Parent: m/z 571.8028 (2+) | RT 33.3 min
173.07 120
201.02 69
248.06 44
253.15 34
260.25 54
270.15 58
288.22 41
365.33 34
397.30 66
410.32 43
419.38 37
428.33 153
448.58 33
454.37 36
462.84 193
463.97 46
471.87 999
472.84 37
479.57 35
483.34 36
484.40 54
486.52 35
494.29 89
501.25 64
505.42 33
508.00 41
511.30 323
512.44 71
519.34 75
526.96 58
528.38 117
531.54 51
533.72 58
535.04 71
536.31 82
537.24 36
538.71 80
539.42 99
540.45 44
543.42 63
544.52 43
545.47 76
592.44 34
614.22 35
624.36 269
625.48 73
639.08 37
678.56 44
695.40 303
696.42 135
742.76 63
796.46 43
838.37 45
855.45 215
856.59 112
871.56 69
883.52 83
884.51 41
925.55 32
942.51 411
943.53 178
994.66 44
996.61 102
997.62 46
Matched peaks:
173.07,a2
270.15,b3-18
288.22,b3
397.30,y3
428.33,y7^2
462.84,y8-18^2
471.87,y8^2
494.29,y4-17
501.25,b5-18
511.30,y4
512.44,y4+i
528.38,y9^2
614.22,b6-18
624.36,y5
625.48,y5+i
695.40,y6
696.42,y6+i
855.45,y7
856.59,y7+i
883.52,b8
884.51,b8+i
925.55,y8-17
942.51,y8
943.53,y8+i
996.61,b9
997.62,b9+i
Interpretation: SLSC(+57.02)AINHIK
Confidence: secure
Not ruled out: none found
Modifications: carbamidomethylation on C4; Elemental formula: C48H83N15O15S; Share of listed intensity explained: 69%; Bond coverage: 9 of 9; Source protein: Trafficking protein particle complex II-specific subunit 120 (TRS120, Q04183); Taxon: Saccharomyces cerevisiae; Order taken from the database: none

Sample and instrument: Origin (species): Saccharomyces cerevisiae. Recorded for this sample: material: cells; treatment: DSSO crosslinking 2.5 mM; extract: GFP-Trap pull-down. Digest: trypsin. The fragmentation method was CID, and the measurements were made on LTQ Orbitrap Velos. MS2 resolution: low (0.5 m/z tolerance).